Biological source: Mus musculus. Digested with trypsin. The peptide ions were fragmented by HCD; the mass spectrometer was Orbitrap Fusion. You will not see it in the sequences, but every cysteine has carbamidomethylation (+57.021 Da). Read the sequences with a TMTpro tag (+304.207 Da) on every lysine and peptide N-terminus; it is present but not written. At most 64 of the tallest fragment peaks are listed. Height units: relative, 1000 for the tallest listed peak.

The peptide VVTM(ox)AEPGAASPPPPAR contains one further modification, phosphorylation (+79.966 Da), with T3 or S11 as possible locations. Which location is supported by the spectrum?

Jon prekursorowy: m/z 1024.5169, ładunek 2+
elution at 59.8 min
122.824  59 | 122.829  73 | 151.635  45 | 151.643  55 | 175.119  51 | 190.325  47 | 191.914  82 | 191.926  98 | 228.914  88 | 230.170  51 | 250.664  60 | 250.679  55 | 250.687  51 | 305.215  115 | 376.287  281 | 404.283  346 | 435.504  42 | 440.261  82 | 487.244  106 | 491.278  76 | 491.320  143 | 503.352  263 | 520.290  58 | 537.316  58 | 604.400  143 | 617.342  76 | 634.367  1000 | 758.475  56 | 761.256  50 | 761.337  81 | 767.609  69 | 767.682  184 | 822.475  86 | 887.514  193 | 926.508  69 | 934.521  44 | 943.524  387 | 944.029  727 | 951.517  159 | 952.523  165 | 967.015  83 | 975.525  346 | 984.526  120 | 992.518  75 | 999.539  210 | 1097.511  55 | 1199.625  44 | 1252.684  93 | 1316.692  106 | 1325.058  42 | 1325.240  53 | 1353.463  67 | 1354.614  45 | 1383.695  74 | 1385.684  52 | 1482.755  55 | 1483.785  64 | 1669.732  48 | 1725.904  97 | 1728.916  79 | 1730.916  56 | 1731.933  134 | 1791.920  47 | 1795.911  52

So it is S11: VVTM(ox)AEPGAAS(ph)PPPPAR. b3 at 604.400, b5 at 822.475 and b6 at 951.517 can be matched with the modification on S11, but not with it on T3.

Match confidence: confident
Fragment matches: y1 = 175.119; y4 = 440.261; y5 = 537.316; y6 = 634.367; y11 = 1097.511; b1 = 404.283; b2 = 503.352; b3 = 604.400; b5 = 822.475; b6 = 951.517; y5-NH3 = 520.290; y6-NH3 = 617.342; y11-H3PO4 = 999.539; y13-H3PO4 = 1199.625; b5-CH4SO = 758.475; b6-CH4SO = 887.514; b11-H3PO4 = 1316.692; a1 = 376.287; parent-H3PO4²⁺ = 975.525; parent-CH4SO²⁺ = 992.518; tag ion = 305.215; b6 iso1 = 952.523